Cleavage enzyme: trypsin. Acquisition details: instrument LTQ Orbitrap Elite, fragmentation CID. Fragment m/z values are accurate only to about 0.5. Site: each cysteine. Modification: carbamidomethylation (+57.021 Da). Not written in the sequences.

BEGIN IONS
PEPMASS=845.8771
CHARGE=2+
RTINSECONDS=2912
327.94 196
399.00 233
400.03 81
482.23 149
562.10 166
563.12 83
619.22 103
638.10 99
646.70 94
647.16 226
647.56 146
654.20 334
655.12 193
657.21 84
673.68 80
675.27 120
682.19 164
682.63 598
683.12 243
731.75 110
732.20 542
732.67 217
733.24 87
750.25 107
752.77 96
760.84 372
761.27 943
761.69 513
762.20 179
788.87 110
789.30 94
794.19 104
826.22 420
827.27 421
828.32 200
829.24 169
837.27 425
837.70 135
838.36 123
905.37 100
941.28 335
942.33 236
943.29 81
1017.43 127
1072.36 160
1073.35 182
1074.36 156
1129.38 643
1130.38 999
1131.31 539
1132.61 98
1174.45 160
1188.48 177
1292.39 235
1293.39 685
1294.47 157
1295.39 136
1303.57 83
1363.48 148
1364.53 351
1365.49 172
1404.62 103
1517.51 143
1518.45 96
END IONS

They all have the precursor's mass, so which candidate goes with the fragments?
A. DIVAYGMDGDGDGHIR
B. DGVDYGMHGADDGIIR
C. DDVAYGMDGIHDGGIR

Candidate A. Count of matched b and y ions: 16 for A, 1 for B and 4 for C.

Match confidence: near certain
Annotated peaks: b3 = 327.94, b4 = 399.00, b4 isotope = 400.03, y4 = 482.23, b5 = 562.10, b5 isotope = 563.12, b6 = 619.22, y12^2+ = 646.70, y6 = 654.20, y13^2+ = 682.63, y14^2+ = 731.75, b7 = 750.25, y8 = 826.22, y9 = 941.28, y9 isotope = 942.33, y10 = 1072.36, y11 = 1129.38, y12 = 1292.39, y13 = 1363.48